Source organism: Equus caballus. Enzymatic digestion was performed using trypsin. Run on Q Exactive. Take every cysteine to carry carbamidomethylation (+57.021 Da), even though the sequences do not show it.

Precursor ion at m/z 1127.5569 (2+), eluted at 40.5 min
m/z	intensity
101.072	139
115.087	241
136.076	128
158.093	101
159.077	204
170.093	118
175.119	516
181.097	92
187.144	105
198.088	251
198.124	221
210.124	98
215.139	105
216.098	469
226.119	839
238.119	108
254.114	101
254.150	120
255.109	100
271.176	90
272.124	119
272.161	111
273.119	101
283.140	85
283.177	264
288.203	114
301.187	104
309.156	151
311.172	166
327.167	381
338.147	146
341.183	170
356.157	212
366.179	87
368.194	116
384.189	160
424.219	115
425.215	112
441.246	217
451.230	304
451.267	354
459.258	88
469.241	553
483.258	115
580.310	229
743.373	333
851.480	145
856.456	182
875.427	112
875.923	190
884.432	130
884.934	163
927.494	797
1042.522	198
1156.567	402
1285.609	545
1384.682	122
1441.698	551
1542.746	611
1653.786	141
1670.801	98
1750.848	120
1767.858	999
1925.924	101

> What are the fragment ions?
m/z 101.07: immonium Q
m/z 136.08: immonium Y
m/z 158.09: y1-NH3
m/z 159.08: internal GT
m/z 175.12: y1
m/z 187.14: internal TL-CO
m/z 198.09: b3-H2O
m/z 198.12: internal PQ-CO
m/z 215.14: internal TL
m/z 216.10: b3
m/z 226.12: internal PQ
m/z 254.15: internal GTL-H2O
m/z 271.18: y2-NH3
m/z 272.16: internal GTL
m/z 288.20: y2
m/z 309.16: internal TPQ-H2O
m/z 311.17: b4-H2O
m/z 327.17: internal TPQ
m/z 368.19: b5-H2O
m/z 384.19: internal GTPQ
m/z 451.27: y3
m/z 469.24: b6-H2O
m/z 483.26: internal PQTGV
m/z 580.31: y4
m/z 743.37: y5
m/z 856.46: y6
m/z 875.43: y15-H2O^2+
m/z 875.92: y15-NH3^2+
m/z 884.43: y15^2+
m/z 884.93: y15^2+ iso1
m/z 927.49: y7
m/z 1042.52: y8
m/z 1156.57: y9
m/z 1285.61: y10
m/z 1384.68: y11
m/z 1441.70: y12
m/z 1542.75: y13
m/z 1653.79: y14-NH3
m/z 1670.80: y14
m/z 1767.86: y15
m/z 1925.92: y17

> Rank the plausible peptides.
{"GGTLGTPQTGVENDALYEYLR": 0.99}

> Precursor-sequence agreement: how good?
With a calculated m/z of 1127.5529, the error comes to +3.5 ppm.

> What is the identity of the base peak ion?
It is y15 at m/z 1767.858: the last 15 residues (PQTGVENDALYEYLR), charge 1+.

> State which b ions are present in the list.
b3.

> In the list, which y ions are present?
y1, y2, y3, y4, y5, y6, y7, y8, y9, y10, y11, y12, y13, y14, y15 and y17.